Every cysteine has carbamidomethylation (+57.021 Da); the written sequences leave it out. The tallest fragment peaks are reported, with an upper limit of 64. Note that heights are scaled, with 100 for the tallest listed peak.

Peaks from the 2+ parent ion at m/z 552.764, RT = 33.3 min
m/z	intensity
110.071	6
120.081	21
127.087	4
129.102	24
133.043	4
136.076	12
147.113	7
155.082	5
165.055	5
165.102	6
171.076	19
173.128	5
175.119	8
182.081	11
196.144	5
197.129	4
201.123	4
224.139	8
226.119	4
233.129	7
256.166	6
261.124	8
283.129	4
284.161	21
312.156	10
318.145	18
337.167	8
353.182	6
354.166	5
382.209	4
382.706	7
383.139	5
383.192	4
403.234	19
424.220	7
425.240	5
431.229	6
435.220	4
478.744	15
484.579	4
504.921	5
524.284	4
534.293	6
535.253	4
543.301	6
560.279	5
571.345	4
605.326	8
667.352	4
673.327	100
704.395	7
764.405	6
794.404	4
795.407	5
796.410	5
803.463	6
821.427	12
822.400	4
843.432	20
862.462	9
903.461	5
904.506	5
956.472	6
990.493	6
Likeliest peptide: LPQPEEGATY
P(correct): 55%
Competing matches: n/a
Assignments:
110.071	6	?
120.081	21	?
127.087	4	?
129.102	24	?
133.043	4	?
136.076	12	imm Y
147.113	7	?
155.082	5	?
165.055	5	?
165.102	6	?
171.076	19	?
173.128	5	?
175.119	8	?
182.081	11	y1
196.144	5	?
197.129	4	?
201.123	4	?
224.139	8	?
226.119	4	?
233.129	7	?
256.166	6	?
261.124	8	?
283.129	4	y2
284.161	21	?
312.156	10	?
318.145	18	?
337.167	8	?
353.182	6	?
354.166	5	y3
382.209	4	?
382.706	7	?
383.139	5	?
383.192	4	?
403.234	19	?
424.220	7	?
425.240	5	?
431.229	6	?
435.220	4	?
478.744	15	?
484.579	4	?
504.921	5	?
524.284	4	?
534.293	6	?
535.253	4	?
543.301	6	?
560.279	5	?
571.345	4	?
605.326	8	?
667.352	4	?
673.327	100	?
704.395	7	?
764.405	6	?
794.404	4	a8
795.407	5	?
796.410	5	?
803.463	6	?
821.427	12	?
822.400	4	b8
843.432	20	?
862.462	9	?
903.461	5	?
904.506	5	?
956.472	6	?
990.493	6	?

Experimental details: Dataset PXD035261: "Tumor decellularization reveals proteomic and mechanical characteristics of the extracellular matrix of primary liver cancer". The analysed material came from Homo sapiens. Digestion enzyme: trypsin. Fragmentation was carried out by HCD, with Orbitrap Fusion Lumos as the instrument.